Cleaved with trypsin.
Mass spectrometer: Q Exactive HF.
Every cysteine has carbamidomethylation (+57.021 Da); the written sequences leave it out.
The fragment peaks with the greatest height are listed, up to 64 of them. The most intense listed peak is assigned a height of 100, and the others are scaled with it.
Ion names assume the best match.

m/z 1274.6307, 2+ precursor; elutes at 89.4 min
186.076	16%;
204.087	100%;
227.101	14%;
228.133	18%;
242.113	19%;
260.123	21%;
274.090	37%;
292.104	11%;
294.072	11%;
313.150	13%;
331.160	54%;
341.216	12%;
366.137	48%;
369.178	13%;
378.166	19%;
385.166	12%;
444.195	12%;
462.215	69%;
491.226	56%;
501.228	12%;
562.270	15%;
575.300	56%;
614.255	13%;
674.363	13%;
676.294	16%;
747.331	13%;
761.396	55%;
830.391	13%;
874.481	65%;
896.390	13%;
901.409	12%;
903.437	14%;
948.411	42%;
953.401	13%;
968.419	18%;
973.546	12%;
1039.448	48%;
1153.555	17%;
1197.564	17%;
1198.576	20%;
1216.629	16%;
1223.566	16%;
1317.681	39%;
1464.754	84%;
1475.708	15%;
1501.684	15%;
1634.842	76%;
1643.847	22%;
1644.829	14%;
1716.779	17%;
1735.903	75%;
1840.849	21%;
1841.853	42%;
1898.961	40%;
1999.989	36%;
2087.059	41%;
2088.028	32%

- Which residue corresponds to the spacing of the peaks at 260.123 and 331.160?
  The difference is 71.037, which corresponds to alanine (A), residue mass 71.037.

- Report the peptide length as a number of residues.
  Number of residues: 24.

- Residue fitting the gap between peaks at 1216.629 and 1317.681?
  Between the peaks lies a gap of 101.052, matching threonine (T), for which the residue mass is 101.048.

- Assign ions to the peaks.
  462.215	y4
575.300	y5 +L
674.363	y6 +V
761.396	y7 +S
874.481	y8 +L
973.546	y9 +V
1216.629	y11 +DQ
1317.681	y12 +T
1464.754	y13 +F
1634.842	y15 +GI
1735.903	y16 +T
1898.961	y17 +Y
1999.989	y18 +T
260.123	b3 +STA
331.160	b4 +A
2087.059	b20
242.113	b3-18
313.150	b4-18
444.195	b5-18
896.390	b9-18
953.401	b10-18
228.133	int QV
341.216	int QVL

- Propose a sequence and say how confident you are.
  #1 STAAMSTYTGIFTDQVLSVLKGEE (almost certain)

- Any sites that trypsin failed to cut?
  Count: 1. Location: after K21.